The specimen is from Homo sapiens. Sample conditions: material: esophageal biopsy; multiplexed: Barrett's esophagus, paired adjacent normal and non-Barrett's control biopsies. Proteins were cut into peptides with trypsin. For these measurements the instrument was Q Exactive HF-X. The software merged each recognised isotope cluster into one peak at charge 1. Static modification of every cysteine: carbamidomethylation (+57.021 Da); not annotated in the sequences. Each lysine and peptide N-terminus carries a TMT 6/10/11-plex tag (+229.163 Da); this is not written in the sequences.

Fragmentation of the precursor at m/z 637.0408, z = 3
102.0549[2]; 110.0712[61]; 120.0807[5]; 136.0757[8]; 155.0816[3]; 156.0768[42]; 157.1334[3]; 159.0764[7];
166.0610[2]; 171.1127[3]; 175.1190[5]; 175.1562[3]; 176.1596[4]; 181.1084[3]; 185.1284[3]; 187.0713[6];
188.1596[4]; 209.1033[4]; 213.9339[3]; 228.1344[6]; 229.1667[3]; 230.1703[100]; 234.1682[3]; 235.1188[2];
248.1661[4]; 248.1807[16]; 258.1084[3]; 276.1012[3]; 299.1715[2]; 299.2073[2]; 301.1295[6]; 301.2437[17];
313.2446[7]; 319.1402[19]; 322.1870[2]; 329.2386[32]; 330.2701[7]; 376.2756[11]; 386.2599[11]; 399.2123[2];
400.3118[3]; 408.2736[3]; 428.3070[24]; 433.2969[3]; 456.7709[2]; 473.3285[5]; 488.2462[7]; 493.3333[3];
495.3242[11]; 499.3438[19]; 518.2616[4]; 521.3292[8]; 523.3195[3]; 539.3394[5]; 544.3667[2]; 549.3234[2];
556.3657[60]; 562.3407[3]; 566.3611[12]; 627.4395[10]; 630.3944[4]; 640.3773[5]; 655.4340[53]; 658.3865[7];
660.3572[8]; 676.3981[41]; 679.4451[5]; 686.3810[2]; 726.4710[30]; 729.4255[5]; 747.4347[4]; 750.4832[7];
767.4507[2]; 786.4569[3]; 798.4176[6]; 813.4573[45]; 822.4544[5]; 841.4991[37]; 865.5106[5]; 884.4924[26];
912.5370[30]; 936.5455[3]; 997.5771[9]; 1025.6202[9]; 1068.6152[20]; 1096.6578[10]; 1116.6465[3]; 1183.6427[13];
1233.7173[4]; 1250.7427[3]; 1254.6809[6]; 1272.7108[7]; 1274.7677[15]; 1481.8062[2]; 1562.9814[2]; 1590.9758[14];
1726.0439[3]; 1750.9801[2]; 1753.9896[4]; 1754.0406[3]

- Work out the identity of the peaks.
  H immonium 110.07, Y immonium 136.08, y1 156.08, int. AL-28 157.13, int. AN[Deamidated]-28 159.08, int. VA 171.11, int. AH-28 181.11, int. AL 185.13, int. AN[Deamidated] 187.07, int. AH 209.10, int. VAG 228.13, intact tag 230.17, int. AN[Deamidated]A 258.11, int. AGVA 299.17, y2-18 301.13, a1 301.24, y2 319.14, int. LAH 322.19, b1 329.24, a2 400.31, b2 428.31, int. KY-28 493.33, int. HK 495.32, b3 499.34, int. KY 521.33, b4 556.37, int. AHK 566.36, a5 627.44, b5 655.43, y3-18 658.39, y3 676.40, int. LAHK 679.45, b6 726.47, int. AHKY 729.43, y4 813.46, b7 841.50, y5 884.49, b8 912.54, y6 997.58, b9 1025.62, y7 1068.62, b10 1096.66, y8 1183.64, b11 1233.72, y9 1254.68, y12 1481.81, a12 1562.98, b12 1590.98, a13 1726.04, b13 1754.04

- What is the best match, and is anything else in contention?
  VVAGVAN[Deamidated]ALAHKYH (confidence 0.99)